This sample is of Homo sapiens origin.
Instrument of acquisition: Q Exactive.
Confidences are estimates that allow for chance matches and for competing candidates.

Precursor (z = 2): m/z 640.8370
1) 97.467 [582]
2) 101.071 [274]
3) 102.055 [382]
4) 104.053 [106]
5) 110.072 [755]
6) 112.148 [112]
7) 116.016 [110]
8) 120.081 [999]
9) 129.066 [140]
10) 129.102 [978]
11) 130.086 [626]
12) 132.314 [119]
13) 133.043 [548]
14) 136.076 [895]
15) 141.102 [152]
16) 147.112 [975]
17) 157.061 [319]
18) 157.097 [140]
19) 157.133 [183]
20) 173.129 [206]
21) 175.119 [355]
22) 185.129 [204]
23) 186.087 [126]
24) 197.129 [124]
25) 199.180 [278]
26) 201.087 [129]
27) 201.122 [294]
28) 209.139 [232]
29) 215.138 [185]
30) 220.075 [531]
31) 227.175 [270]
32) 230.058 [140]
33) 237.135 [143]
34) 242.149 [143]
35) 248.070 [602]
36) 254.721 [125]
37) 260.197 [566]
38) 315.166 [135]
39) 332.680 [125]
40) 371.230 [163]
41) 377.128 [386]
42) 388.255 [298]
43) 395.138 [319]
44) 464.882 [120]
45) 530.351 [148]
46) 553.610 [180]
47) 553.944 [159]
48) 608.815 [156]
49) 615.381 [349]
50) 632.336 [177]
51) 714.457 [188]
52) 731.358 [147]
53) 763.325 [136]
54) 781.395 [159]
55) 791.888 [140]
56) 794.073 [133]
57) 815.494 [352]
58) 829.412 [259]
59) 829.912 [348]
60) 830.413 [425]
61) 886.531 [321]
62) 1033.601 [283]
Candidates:
* C[Carbamidomethyl]SFATVNIQLK - 99%
Mass error: -0.0 ppm; Intensity explained: 52%; Bond coverage: 8 of 10; Protein match: Protocadherin Fat 4 (FAT4, Q6V0I7); Species: Homo sapiens; Measured neutral mass: 1279.659 Da
Matched peaks:
imm. Q	101.071
imm. F	120.081
y_1-H2O	129.102
y_1-NH3	130.086
a_1	133.043
y_1	147.112
int TV-CO	173.129
int TV	201.122
a_2	220.075
b_2-H2O	230.058
int IQ	242.149
b_2	248.070
y_2	260.197
int TVN	315.166
y_3-NH3	371.230
b_3-H2O	377.128
y_3	388.255
b_3	395.138
y_5	615.381
y_6	714.457
y_7	815.494
y_8	886.531
y_9	1033.601